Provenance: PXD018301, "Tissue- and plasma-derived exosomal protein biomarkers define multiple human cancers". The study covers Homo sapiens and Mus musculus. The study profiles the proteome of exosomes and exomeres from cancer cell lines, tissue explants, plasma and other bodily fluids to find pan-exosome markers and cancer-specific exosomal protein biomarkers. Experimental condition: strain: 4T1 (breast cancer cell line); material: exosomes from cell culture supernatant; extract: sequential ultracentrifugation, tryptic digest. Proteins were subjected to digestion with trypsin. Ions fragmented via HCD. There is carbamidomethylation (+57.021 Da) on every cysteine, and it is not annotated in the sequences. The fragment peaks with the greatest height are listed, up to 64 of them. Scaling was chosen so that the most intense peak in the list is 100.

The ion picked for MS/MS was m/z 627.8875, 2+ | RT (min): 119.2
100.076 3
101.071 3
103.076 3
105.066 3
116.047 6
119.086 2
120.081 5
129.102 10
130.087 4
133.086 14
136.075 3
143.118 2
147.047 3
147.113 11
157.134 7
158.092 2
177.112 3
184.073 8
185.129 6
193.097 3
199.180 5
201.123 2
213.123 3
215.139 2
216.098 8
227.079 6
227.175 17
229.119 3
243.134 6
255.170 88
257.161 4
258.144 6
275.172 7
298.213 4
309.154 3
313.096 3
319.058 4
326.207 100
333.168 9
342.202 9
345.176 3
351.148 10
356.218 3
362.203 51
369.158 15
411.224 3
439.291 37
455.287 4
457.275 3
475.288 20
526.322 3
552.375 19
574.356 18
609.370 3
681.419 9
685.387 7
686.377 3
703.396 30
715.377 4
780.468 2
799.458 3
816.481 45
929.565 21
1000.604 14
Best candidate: [Formyl]-LIALLEVLSQK, probability 0.90
Elemental formula: C58H103N13O17
Calculated monoisotopic mass: 1253.7595 Da
Precursor mass error: +0.8 ppm
Bonds covered: 9 of 10
Observed mass: 1253.760 Da
Stretches of unproven order: L1-I2
Identified fragments: 101.071 is imm(Q), 129.102 is y1-H2O, 130.087 is y1-NH3, 147.113 is y1, 157.134 is internal-IA-CO, 185.129 is internal-IA, 201.123 is internal-LS, 215.139 is internal-LE-CO, 216.098 is internal-SQ, 227.175 is a2, 229.119 is internal-EV, 243.134 is internal-LE, 255.170 is b2, 257.161 is y2-H2O, 258.144 is y2-NH3, 275.172 is y2, 298.213 is a3, 326.207 is b3, 342.202 is internal-LEV, 345.176 is y3-NH3, 356.218 is internal-LLE, 362.203 is y3, 439.291 is b4, 455.287 is internal-LLEV, 457.275 is y4-H2O, 475.288 is y4, 552.375 is b5, 574.356 is y5, 681.419 is b6, 685.387 is y6-H2O, 686.377 is y6-NH3, 703.396 is y6, 799.458 is y7-NH3, 816.481 is y7, 929.565 is y8, 1000.604 is y9